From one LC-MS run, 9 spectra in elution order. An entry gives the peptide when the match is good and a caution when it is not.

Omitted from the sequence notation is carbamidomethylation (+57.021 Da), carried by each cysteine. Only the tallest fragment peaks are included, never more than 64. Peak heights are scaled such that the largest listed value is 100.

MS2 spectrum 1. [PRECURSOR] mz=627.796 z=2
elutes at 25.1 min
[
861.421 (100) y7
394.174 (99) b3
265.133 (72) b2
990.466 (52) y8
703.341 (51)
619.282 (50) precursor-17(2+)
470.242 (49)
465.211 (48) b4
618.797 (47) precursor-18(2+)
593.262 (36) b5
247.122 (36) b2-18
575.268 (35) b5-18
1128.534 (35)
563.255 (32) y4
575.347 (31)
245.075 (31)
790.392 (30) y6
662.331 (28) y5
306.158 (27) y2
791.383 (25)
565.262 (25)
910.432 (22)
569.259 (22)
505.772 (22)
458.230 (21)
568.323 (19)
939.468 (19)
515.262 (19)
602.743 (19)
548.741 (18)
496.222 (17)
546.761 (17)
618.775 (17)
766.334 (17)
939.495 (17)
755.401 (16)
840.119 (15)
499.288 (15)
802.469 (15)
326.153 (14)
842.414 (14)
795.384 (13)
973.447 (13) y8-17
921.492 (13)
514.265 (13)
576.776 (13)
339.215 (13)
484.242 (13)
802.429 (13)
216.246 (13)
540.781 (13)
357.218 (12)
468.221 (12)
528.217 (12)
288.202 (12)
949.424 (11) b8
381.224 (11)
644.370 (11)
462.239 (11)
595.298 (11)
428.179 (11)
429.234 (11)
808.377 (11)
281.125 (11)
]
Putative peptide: [+27.9949]-VHEAQVQEMR (strong, 85%); or something else (very weak, 15%)
Calculated monoisotopic mass: 1253.5823 Da
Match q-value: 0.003
Neutral mass: 1253.577 Da

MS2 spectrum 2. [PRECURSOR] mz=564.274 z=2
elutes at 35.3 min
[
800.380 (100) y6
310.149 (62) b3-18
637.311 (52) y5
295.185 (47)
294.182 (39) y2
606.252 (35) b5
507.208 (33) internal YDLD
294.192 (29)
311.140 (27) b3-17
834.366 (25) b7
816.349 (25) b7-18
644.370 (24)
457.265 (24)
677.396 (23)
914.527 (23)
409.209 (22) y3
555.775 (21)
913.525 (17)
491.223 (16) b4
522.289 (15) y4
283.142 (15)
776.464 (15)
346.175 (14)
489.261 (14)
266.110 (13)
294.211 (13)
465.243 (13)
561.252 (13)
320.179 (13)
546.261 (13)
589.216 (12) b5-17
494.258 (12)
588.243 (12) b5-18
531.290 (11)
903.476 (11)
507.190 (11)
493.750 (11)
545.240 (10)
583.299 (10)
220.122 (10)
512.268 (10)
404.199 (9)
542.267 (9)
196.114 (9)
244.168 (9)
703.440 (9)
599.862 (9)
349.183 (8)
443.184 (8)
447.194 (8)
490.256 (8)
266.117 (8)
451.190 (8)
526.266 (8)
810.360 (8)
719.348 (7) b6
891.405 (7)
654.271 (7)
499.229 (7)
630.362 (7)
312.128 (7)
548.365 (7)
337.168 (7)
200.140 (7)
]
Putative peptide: [+27.9949]-NGKYDLDFK (strong, 85%); or something else (very weak, 15%)
Calculated monoisotopic mass: 1126.5295 Da
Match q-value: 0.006
Neutral mass: 1126.533 Da

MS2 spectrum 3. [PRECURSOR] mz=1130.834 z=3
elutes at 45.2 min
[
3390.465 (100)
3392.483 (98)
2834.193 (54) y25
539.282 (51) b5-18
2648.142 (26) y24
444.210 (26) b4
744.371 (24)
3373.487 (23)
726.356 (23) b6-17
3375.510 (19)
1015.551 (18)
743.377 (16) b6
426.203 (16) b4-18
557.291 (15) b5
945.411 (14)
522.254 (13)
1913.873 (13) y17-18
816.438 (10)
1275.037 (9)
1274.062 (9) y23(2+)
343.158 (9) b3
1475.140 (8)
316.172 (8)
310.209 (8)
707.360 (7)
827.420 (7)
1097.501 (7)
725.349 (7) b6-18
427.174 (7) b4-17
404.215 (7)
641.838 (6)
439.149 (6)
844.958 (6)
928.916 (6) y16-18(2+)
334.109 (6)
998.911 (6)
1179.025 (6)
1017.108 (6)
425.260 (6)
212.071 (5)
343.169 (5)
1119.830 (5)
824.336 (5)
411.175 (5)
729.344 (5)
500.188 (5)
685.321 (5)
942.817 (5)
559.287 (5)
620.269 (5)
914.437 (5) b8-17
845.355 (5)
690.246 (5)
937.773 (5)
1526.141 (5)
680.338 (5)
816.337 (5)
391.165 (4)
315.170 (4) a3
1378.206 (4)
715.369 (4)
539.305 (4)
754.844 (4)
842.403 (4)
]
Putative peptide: DNLTLWTSDIQGDGEEQSKTAPQDAEEEK[+27.9949]Q (very weak, 10%); or DNLTLWTSDIQGDGEEQS[+27.9949]KTAPQDAEEEKQ (very weak, 10%); or DNLTLWTS[+27.9949]DIQGDGEEQSKTAPQDAEEEKQ (very weak, 10%); or something else (moderate, 70%)
Neutral mass: 3389.480 Da

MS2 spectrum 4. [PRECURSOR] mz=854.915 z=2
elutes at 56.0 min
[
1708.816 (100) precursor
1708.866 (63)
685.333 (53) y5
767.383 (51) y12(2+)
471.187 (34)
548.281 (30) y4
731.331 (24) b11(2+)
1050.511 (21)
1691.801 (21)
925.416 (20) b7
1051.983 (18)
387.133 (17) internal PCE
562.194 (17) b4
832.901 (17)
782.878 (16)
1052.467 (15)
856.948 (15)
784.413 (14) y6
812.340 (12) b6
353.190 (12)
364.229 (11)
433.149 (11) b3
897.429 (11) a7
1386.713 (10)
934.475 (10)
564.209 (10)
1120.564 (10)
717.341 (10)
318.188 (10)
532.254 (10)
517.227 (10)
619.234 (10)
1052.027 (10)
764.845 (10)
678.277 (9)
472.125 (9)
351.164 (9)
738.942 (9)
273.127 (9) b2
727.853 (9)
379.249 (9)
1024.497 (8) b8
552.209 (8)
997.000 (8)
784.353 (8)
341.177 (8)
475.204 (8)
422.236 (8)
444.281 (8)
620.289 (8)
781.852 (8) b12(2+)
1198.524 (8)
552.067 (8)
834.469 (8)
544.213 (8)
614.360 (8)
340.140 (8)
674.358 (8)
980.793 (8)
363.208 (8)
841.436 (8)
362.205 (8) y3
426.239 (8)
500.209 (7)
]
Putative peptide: [+27.9949]-FPCELHLVHWNTK (strong, 90%)
Calculated monoisotopic mass: 1707.8191 Da
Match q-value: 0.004
Neutral mass: 1707.815 Da

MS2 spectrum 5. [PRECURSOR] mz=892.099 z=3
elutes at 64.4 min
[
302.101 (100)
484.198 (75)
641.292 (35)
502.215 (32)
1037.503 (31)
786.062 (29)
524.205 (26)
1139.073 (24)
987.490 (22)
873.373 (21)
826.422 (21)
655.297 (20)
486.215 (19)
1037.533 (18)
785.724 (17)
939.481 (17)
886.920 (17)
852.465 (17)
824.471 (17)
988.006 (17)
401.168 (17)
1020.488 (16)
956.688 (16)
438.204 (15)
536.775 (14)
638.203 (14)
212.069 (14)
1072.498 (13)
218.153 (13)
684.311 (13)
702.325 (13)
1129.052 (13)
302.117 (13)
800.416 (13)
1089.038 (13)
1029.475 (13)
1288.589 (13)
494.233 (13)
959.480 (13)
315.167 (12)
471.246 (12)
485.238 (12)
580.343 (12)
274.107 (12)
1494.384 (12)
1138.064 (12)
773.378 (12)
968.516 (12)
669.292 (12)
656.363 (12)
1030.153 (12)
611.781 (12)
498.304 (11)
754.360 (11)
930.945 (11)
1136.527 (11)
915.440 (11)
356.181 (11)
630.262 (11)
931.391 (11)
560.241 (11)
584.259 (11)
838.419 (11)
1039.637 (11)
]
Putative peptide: no reliable match
Neutral mass: 2673.275 Da

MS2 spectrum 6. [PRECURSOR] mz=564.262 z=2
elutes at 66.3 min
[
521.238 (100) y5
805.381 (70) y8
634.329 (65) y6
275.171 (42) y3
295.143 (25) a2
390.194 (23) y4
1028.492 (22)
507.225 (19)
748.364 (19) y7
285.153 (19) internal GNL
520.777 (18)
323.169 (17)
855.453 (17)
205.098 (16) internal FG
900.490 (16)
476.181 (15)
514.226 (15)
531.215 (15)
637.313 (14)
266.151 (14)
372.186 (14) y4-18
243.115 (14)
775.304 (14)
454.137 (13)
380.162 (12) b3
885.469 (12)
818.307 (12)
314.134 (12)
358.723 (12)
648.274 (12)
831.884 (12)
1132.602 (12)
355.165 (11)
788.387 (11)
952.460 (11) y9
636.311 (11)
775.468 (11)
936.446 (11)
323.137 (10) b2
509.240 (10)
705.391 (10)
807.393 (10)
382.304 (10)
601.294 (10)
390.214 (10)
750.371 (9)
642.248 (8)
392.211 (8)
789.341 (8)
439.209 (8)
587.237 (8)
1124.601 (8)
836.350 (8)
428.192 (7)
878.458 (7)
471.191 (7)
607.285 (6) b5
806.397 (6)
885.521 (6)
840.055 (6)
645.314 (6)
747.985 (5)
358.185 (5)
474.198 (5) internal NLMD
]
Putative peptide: [+27.9949]-FFGNLMDAGK (strong, 90%)
Calculated monoisotopic mass: 1126.5117 Da
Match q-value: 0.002
Neutral mass: 1126.509 Da

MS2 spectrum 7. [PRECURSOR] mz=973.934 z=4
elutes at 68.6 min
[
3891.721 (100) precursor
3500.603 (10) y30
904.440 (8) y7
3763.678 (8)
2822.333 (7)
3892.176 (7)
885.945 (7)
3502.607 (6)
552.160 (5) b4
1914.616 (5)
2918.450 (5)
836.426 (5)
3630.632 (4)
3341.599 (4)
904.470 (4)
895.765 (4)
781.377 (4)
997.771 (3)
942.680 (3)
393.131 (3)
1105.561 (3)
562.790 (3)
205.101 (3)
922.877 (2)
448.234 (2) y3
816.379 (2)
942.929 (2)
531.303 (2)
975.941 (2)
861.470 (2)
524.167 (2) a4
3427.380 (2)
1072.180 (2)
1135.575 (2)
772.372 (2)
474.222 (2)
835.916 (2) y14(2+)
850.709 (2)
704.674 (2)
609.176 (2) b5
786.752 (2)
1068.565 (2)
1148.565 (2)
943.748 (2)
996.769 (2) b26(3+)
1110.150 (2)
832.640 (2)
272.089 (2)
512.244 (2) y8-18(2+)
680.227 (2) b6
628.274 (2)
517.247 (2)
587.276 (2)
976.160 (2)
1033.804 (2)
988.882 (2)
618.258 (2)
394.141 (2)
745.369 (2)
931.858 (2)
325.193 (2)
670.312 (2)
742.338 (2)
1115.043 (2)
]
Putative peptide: MMECGADYLHLDVMDGHFVPNITFGHPMVECLR with an M+1 precursor (weak, 50%); or MMECGADYLHLDVMDGHFVPN[+0.9840]ITFGHPMVECLR (very weak, 10%); or something else (weak, 40%)
Neutral mass: 3891.707 Da (M+1 peak)

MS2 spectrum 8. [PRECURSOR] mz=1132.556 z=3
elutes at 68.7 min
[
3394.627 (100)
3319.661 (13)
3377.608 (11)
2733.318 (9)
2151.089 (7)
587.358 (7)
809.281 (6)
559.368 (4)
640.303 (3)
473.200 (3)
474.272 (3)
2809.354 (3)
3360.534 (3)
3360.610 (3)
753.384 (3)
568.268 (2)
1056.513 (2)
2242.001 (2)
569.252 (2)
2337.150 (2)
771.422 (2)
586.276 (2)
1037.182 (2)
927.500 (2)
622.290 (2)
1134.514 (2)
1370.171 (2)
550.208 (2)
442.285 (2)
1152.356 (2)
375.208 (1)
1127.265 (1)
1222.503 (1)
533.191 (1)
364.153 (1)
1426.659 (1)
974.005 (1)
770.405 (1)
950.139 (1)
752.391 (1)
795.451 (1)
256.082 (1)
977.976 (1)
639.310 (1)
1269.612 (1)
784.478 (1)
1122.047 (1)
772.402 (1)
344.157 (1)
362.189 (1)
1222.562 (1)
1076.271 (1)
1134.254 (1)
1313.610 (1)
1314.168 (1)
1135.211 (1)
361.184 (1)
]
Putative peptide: no reliable match
Neutral mass: 3394.646 Da

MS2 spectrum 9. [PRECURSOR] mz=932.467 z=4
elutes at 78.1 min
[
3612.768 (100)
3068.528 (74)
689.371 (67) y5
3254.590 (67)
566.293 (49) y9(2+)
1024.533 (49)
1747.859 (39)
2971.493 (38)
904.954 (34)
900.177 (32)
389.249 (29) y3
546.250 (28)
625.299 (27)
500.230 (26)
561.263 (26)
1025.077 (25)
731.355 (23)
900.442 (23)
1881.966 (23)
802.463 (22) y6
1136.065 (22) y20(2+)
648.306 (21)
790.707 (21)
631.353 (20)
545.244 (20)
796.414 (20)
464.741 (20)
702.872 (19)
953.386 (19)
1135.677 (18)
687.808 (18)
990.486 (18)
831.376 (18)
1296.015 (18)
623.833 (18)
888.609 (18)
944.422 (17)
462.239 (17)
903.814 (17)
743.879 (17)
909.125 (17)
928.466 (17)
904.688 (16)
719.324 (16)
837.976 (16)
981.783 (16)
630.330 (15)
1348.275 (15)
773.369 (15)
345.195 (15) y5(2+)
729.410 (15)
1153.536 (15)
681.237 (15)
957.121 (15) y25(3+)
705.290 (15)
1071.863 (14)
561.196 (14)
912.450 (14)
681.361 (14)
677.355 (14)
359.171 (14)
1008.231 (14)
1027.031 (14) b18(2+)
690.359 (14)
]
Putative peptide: IPNFWVTTFVNHPQ[+0.9840]VSALLGEEDEEALHYLTR (very weak, 35%); or IPN[+0.9840]FWVTTFVNHPQVSALLGEEDEEALHYLTR (very weak, 5%); or IPNFWVTTFVN[+0.9840]HPQVSALLGEEDEEALHYLTR (very weak, 5%); or something else (weak, 55%)
Neutral mass: 3725.839 Da

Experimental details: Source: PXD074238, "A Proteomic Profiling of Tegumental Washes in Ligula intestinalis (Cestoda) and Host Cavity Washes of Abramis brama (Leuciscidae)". The study characterises the host–parasite interface between Ligula intestinalis plerocercoids and their fish host, the common bream. Proteomes of tegumental washes from the parasite surface and of body cavity washes from infected and uninfected bream were compared, with each sample run in duplicate. Recorded for this sample: extract: PBS wash with protease inhibitors. Protease: trypsin. The instrument in this experiment was timsTOF Pro.